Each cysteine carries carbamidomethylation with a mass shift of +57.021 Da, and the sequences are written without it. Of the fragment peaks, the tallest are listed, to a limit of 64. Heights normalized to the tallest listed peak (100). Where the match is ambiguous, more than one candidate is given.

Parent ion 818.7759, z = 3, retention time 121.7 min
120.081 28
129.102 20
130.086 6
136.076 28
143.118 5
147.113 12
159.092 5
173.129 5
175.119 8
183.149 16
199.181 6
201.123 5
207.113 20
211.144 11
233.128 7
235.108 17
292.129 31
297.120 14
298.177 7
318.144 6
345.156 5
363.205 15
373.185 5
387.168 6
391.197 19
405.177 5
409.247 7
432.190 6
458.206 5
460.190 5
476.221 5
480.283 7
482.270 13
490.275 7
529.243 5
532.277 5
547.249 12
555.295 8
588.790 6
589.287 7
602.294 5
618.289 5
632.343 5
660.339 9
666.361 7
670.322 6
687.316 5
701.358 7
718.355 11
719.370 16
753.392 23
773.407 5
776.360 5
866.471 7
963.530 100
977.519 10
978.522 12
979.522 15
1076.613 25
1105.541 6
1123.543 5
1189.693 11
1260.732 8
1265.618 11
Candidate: SFGVVSAAPYGSAAILPISWAYVK
Reliability: 0.99
Chemical formula: C118H176N26O31
Precursor error: +2.6 ppm
Intensity explained: 75%
Cleavages seen: 15 of 23
Order not fixed by the main ion series: S1-F2, V5-A8, P9-S12, Y22-V23
Peaks accounted for: y1 147.11; y3 409.25; y4 480.28; y5 666.36; y6 753.39; y7 866.47; y8 963.53; y8++ 482.27; y9 1076.61; y10 1189.69; y11 1260.73; b2 235.11; b3 292.13; b4 391.20; b8 719.37; b12 1123.54; b14 1265.62; y1-H2O 129.10; y1-NH3 130.09; b4-H2O 373.19; b8-H2O 701.36; b12-H2O 1105.54; a2 207.11; a4 363.21; internal-IS-CO 173.13; internal-LP-CO 183.15; internal-IS 201.12; internal-LP 211.14; internal-PIS 298.18; internal-PYG 318.14; internal-SWA 345.16; internal-PYGS 405.18; internal-PYGSAA 547.25; internal-PISWA 555.30; internal-PISWAY 718.36; imm. F 120.08; imm. Y 136.08; imm. W 159.09

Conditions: Digestion of the proteins employed trypsin. Mass spectrometer used: Q Exactive HF.